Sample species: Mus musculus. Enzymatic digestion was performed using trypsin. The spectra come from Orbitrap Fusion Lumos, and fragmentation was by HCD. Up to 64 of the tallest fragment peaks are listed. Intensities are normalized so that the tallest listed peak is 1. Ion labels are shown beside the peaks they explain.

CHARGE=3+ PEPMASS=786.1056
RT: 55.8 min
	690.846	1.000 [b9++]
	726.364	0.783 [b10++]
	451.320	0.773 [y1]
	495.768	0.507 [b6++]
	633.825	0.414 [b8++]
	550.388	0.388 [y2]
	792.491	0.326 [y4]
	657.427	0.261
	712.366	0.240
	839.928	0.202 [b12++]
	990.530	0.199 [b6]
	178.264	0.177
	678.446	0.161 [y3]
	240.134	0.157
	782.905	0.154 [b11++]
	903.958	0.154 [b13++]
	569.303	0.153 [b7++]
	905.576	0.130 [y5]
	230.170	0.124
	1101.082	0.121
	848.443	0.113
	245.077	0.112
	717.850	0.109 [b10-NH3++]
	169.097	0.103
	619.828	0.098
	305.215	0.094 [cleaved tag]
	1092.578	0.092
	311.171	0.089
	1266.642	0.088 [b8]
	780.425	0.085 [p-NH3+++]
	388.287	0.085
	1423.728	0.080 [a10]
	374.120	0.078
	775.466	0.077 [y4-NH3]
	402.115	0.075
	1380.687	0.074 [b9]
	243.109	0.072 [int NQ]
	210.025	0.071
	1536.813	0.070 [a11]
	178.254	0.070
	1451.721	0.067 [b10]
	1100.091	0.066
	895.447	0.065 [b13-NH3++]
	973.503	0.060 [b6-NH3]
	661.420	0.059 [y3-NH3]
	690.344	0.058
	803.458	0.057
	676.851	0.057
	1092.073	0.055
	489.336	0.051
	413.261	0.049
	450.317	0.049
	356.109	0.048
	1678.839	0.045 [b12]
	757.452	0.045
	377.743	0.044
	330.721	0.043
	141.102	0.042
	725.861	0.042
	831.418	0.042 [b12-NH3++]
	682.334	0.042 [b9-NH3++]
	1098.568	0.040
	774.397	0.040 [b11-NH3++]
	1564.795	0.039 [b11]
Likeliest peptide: (tmtpro)-RASQQDFENALNQVK(tmtpro) (confidence 99%)
Theoretical neutral mass: 2355.2792 Da; Error: +6.7 ppm; Bonds covered: 9 of 14; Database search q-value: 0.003; Observed mass: 2355.295 Da; Cleavage: one end was not made by the enzyme; Residues the ladder does not order: R1-D6